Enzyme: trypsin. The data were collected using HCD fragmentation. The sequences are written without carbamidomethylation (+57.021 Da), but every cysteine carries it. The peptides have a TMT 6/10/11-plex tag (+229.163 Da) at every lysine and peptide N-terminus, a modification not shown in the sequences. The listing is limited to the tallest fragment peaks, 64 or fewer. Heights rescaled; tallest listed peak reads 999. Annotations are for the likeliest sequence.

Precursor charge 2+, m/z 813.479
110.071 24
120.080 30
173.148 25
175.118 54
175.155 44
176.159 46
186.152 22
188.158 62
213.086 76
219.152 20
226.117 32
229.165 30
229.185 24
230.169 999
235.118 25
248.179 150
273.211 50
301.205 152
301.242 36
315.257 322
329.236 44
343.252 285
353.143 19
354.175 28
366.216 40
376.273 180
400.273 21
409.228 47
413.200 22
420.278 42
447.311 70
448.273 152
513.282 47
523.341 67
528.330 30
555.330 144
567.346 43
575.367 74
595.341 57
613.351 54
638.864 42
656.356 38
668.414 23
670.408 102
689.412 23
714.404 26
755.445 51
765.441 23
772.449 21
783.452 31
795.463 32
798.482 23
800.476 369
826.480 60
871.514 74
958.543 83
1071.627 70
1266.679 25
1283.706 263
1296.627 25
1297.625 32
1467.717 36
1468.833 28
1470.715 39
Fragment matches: 213.086 (internal PD), 226.117 (internal PQ), 230.169 (whole tag), 315.257 (a(1)), 343.252 (b(1)), 354.175 (internal PQQ), 376.273 (y(1)), 413.200 (internal PDIS), 447.311 (y(2)), 555.330 (b(3)), 575.367 (y(3)), 668.414 (b(4)), 755.445 (b(5)), 783.452 (y(5)-17), 798.482 (a(6)), 800.476 (y(5)), 826.480 (b(6)), 871.514 (y(6)), 958.543 (y(7)), 1071.627 (y(8)), 1266.679 (y(10)-17), 1283.706 (y(10))
Possible sequences:
- IPDISAPQQAK (prob. 99%)
Chemical formula: C67[13C]8H126N16[15N]2O21; Bond coverage: 8 of 10; Measured neutral mass: 1624.943 Da; Residues whose order the peaks leave open: P2-D3, P7-Q8